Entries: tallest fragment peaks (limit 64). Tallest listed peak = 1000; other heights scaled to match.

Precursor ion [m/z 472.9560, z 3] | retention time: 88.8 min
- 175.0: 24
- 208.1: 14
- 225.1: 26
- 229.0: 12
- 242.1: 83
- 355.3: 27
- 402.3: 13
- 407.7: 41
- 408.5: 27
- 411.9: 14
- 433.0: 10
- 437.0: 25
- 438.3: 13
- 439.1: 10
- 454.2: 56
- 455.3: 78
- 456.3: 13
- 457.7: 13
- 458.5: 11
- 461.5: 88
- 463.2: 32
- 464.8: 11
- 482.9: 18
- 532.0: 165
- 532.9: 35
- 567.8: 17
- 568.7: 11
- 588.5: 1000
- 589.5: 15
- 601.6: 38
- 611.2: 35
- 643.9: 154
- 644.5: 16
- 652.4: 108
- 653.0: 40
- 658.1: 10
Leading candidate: LQLFRGDTILIK (fairly high, 90%)
Mods: none | Monoisotopic mass: 1415.8500 Da | Cleavages seen: 3 of 11
Fragment matches: 532.0 y9(2+) | 588.5 y10(2+) +L | 652.4 y11(2+) +Q | 242.1 b2 +LQ | 225.1 b2-17 | 643.9 y11-17(2+) or y11-18(2+)

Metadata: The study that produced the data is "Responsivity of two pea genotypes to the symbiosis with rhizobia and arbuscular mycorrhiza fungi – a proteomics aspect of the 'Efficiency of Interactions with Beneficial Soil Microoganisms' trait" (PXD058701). Sample source (organism): Lathyrus oleraceus. Sample details: strain: k-3358 (low responsive); material: root; treatment: non-inoculated control; time: 4 weeks growth; medium: non-sterile soil. Protein cleavage by trypsin. Mass spectrometer: LTQ Orbitrap. Fragmentation method: CID. Low-resolution MS/MS; allow 0.5 m/z on fragment masses.